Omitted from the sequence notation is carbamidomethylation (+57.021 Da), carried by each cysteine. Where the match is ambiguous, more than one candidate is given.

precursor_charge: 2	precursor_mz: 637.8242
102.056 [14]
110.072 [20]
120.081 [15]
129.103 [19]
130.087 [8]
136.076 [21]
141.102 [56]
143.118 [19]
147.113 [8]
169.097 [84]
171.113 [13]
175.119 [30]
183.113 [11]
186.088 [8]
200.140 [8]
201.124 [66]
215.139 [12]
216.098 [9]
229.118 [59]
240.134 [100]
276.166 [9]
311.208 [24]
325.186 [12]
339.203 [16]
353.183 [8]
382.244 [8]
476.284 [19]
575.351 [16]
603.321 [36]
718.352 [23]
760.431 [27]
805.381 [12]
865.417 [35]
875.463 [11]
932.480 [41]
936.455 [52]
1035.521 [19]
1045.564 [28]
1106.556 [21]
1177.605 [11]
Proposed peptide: PAAVAFDSVNAGR
How sure: almost certain, 99%
Mods: none | Chemical formula: C55H87N17O18 | Calculated monoisotopic mass: 1273.6415 Da | Error: -6.0 ppm | Protein: Signal recognition particle receptor FtsY (ftsY, A0ABR4RGF7) | Precursor neutral mass: 1273.634 Da
Peak identities:
mz,ion
120.081,immonium F
141.102,a2
143.118,int. AV-CO
169.097,b2
171.113,int. AV
175.119,y1
186.088,int. NA
240.134,b3
311.208,a4
339.203,b4
603.321,y6
718.352,y7
865.417,y8
936.455,y9
1035.521,y10
1106.556,y11
1177.605,y12

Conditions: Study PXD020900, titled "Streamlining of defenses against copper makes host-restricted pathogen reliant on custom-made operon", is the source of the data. Sample: Bordetella bronchiseptica. Proteins were cut into peptides with trypsin. The instrument used was Q Exactive.